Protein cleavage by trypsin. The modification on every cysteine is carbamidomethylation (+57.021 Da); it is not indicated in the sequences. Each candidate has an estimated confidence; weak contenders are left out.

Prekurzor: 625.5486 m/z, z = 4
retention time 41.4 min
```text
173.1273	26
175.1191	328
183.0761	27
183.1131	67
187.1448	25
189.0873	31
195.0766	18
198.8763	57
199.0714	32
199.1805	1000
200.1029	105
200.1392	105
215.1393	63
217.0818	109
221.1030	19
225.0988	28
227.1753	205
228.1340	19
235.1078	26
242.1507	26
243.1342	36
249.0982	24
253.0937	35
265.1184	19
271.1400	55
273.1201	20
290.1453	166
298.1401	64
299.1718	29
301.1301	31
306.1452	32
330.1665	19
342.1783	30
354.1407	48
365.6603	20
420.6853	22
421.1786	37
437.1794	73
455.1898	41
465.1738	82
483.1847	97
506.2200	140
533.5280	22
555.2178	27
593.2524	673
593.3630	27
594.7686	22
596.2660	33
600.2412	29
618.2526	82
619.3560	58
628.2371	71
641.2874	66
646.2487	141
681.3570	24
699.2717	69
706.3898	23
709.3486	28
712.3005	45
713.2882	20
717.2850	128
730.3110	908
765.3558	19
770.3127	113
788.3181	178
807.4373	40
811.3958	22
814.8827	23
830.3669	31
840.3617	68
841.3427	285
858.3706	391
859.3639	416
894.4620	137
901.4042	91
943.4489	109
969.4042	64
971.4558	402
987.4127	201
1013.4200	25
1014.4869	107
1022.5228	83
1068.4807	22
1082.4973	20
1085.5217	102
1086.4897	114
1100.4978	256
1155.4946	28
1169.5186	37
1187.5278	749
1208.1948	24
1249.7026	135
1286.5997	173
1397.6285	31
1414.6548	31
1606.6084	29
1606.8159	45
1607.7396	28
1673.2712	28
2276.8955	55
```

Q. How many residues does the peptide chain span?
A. 22 residues long.

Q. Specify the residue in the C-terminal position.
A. Arginine, written R.

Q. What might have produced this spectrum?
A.
- LIETDHYAAAQVSELQHSSEDR - high

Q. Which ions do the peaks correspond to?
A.
* 175.1191 = y1
* 189.0873 = int(TD-CO)
* 199.0714 = int(TD-H2O)
* 199.1805 = a2
* 200.1029 = int(AQ)
* 200.1392 = int(QV-CO)
* 215.1393 = int(IE-CO)
* 217.0818 = int(TD)
* 225.0988 = int(HS)
* 227.1753 = b2
* 228.1340 = int(QV)
* 235.1078 = int(YA)
* 242.1507 = int(LQ)
* 243.1342 = int(IE)
* 253.0937 = int(DH)
* 271.1400 = int(AAQ)
* 273.1201 = y2-NH3
* 290.1453 = y2
* 299.1718 = int(AQV)
* 301.1301 = int(HY)
* 306.1452 = int(YAA)
* 330.1665 = int(SEL)
* 342.1783 = int(AAAQ)
* 354.1407 = int(TDH)
* 365.6603 = y6++
* 420.6853 = y7-H2O++
* 421.1786 = y7-NH3++
* 483.1847 = int(ETDH)
* 506.2200 = y4
* 593.2524 = y5
* 681.3570 = a6
* 709.3486 = b6
* 712.3005 = y6-H2O
* 713.2882 = y6-NH3
* 730.3110 = y6
* 840.3617 = y7-H2O
* 841.3427 = y7-NH3
* 858.3706 = y7
* 943.4489 = b8
* 971.4558 = y8
* 1014.4869 = b9
* 1085.5217 = b10
* 1100.4978 = y9
* 1169.5186 = y10-H2O
* 1187.5278 = y10
* 1286.5997 = y11
* 1397.6285 = y12-NH3
* 1414.6548 = y12

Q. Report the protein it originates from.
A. Spectrin alpha chain (A0A5K4F8H0), residues 535 to 556.